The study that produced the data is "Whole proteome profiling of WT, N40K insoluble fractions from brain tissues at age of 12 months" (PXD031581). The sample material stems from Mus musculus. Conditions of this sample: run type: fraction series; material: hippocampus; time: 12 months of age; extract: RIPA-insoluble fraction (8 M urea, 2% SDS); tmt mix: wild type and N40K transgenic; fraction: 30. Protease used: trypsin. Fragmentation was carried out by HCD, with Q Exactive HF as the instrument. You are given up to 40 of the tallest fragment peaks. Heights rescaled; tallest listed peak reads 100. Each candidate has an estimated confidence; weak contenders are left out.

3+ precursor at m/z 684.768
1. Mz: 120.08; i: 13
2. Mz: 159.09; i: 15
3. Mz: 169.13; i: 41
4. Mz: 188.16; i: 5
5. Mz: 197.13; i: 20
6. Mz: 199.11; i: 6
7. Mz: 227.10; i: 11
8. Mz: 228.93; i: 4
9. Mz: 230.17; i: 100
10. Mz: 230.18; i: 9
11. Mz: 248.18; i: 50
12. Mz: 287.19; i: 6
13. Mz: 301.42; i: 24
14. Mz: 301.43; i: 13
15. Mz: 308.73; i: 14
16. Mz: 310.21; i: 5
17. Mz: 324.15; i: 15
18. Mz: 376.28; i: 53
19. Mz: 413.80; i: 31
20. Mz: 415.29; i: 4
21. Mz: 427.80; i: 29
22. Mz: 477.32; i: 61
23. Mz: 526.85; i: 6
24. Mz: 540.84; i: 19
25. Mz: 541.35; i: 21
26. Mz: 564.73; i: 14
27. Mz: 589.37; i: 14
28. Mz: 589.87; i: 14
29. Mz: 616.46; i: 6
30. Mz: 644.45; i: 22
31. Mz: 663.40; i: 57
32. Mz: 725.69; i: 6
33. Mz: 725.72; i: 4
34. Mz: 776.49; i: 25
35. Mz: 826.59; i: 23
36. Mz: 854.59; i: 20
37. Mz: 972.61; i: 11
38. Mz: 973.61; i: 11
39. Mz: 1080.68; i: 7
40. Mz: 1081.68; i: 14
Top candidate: (tmt)-GK(tmt)PLPEPVLWTK(tmt)
Reliability: confident, 99%
Molecular formula: C90[13C]12H165N18[15N]3O22
Bond coverage: 9 of 11
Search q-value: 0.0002
Stretches of unproven order: P3-L4, P5-E6
Assigned peaks: 159.09 is imm(W); 169.13 is internal PV-CO; 197.13 is internal PV; 199.11 is internal PE-CO; 227.10 is internal PE; 230.17 is tag ion; 287.19 is b1; 310.21 is internal PVL; 324.15 is internal PEP; 376.28 is y1; 427.80 is b4^2+; 477.32 is y2; 540.84 is b6^2+; 541.35 is b6^2+ M+1; 589.37 is b7^2+; 589.87 is b7^2+ M+1; 616.46 is a2; 644.45 is b2; 663.40 is y3; 776.49 is y4; 826.59 is a4; 854.59 is b4; 972.61 is y6; 973.61 is y6 M+1; 1080.68 is b6